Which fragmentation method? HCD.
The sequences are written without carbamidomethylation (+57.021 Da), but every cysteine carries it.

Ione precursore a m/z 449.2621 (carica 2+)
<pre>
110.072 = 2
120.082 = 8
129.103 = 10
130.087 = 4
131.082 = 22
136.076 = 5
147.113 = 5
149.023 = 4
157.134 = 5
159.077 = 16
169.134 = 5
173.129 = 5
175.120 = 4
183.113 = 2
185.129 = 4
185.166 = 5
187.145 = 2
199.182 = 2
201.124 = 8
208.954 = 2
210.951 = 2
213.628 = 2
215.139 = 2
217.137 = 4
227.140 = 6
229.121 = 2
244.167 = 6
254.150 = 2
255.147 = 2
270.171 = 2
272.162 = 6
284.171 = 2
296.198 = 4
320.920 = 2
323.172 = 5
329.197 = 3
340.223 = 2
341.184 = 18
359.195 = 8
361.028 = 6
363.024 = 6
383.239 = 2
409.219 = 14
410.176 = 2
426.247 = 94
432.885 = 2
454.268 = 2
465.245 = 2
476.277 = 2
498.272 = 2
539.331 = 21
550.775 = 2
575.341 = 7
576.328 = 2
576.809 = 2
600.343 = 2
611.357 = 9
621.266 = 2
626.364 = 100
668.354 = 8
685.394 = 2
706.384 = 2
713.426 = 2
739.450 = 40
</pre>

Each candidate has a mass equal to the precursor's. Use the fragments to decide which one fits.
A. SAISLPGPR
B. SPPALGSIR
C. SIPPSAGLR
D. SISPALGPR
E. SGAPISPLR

A

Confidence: very high
Identified fragments: 131.08 is a2, 157.13 is AI-CO internal, 159.08 is b2, 173.13 is IS-CO internal, 175.12 is y1, 183.11 is IS-H2O internal, 185.13 is AI internal, 201.12 is IS internal, 213.63 is y4²⁺, 244.17 is a3, 254.15 is b3-H2O, 255.15 is y2-NH3, 270.17 is y5²⁺, 272.16 is b3, 329.20 is y3, 341.18 is b4-H2O, 359.20 is b4, 409.22 is y4-NH3, 426.25 is y4, 454.27 is b5-H2O, 539.33 is y5, 626.36 is y6, 739.45 is y7